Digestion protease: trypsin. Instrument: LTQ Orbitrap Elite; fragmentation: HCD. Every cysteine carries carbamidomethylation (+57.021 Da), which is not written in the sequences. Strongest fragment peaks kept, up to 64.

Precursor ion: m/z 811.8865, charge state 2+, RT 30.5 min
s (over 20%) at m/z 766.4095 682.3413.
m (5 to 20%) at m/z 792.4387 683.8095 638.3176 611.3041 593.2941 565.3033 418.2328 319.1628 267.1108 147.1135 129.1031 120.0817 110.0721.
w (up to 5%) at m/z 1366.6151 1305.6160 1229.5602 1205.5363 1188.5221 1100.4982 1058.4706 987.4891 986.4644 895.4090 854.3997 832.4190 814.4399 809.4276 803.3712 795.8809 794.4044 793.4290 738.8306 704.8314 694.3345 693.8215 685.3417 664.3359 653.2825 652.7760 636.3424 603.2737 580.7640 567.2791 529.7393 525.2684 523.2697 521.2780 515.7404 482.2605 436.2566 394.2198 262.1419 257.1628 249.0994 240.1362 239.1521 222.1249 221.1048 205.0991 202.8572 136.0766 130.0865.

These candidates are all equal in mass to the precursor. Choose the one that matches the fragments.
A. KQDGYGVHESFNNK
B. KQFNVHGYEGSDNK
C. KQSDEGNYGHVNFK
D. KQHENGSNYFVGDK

Which one? D, KQHENGSNYFVGDK.

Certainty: 99%
Ions assigned:
- y3, 319.1628
- y1-18, 129.1031
- y12^2, 683.8095
- imm. H, 110.0721
- y4, 418.2328
- y5, 565.3033
- y1, 147.1135
- imm. F, 120.0817
- y12, 1366.6151
- y11, 1229.5602
- y10, 1100.4982
- y1-17, 130.0865
- b3, 394.2198
- y2, 262.1419
- b9^2, 529.7393
- b13^2, 738.8306
- b2, 257.1628
- b9, 1058.4706
- b10^2, 603.2737
- imm. Y, 136.0766
- b2-18, 239.1521
- prec-17^2, 803.3712
- b10, 1205.5363
- b8, 895.4090
- y9, 986.4644
- b2-17, 240.1362
- b6, 694.3345
- b4, 523.2697
- b10-17, 1188.5221